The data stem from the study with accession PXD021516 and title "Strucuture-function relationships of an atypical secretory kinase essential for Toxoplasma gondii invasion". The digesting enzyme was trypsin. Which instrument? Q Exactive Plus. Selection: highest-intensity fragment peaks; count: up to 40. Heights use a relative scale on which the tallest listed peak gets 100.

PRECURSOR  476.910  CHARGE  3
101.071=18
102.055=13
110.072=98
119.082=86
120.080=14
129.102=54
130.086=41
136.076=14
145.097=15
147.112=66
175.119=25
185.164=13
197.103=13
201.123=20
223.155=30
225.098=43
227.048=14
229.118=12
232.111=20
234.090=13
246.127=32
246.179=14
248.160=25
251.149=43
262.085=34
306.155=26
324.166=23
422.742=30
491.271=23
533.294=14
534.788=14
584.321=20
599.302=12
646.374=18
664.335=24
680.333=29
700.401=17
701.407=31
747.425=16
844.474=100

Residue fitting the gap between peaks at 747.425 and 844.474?
The distance between the peaks is 97.049, which fits the residue mass of proline (P), 97.053.

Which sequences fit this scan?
{"TC(cam)VSHPTLSEAVK": "confident, 99%"}

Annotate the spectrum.
147.112 -> y1; 246.179 -> y2; 533.294 -> y5; 646.374 -> y6; 747.425 -> y7; 844.474 -> y8; 422.742 -> y8^2+; 491.271 -> y9^2+; 534.788 -> y10^2+; 584.321 -> y11^2+; 664.335 -> y12^2+; 262.085 -> b2; 129.102 -> y1-H2O; 130.086 -> y1-NH3; 234.090 -> a2; 197.103 -> int SH-CO; 201.123 -> int LS; 225.098 -> int SH; 306.155 -> int VSH-H2O; 324.166 -> int VSH; 599.302 -> int PTLSEA; 102.055 -> imm(E); 110.072 -> imm(H)

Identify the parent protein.
Dihydrolipoyl dehydrogenase (TGGT1_206470, A0A125YH62), residues 493 to 505.

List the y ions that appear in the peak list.
y1, y2, y5, y6, y7, y8, y9, y10, y11 and y12.

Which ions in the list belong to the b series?
b2.

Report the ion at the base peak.
The ion observed at m/z 844.474 is y8. It represents the last 8 residues (PTLSEAVK), charge 1+.